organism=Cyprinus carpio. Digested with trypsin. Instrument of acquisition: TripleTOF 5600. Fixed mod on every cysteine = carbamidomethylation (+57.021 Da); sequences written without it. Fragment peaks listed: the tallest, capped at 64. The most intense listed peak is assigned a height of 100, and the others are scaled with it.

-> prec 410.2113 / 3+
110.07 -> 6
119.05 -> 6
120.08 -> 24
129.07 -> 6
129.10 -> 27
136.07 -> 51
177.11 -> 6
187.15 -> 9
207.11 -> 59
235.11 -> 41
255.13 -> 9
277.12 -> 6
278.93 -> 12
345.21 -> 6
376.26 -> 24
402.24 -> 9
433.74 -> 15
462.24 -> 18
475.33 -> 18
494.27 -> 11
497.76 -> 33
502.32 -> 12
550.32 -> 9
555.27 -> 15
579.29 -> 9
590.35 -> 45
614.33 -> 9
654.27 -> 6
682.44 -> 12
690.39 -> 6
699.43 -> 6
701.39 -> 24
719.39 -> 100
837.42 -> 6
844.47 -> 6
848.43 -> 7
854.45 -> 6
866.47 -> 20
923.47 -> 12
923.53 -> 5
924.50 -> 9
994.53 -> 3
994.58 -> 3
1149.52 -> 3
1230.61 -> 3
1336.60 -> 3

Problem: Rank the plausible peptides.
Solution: AYAGFEDVKTK
How sure: high

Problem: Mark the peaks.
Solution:
120.08,immonium F
207.11,a2
235.11,b2
376.26,y3
433.74,y7^2
462.24,y8^2
475.33,y4
497.76,y9^2
579.29,y10^2
590.35,y5
701.39,y6-H2O
719.39,y6
866.47,y7
923.47,y8
994.53,y9

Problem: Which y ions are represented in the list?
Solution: y3, y4, y5, y6, y7, y8, y9 and y10.

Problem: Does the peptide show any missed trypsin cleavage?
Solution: It contains 1, located after K9.

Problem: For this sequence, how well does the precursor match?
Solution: The calculated m/z is 410.2118, so the error is -1.2 ppm.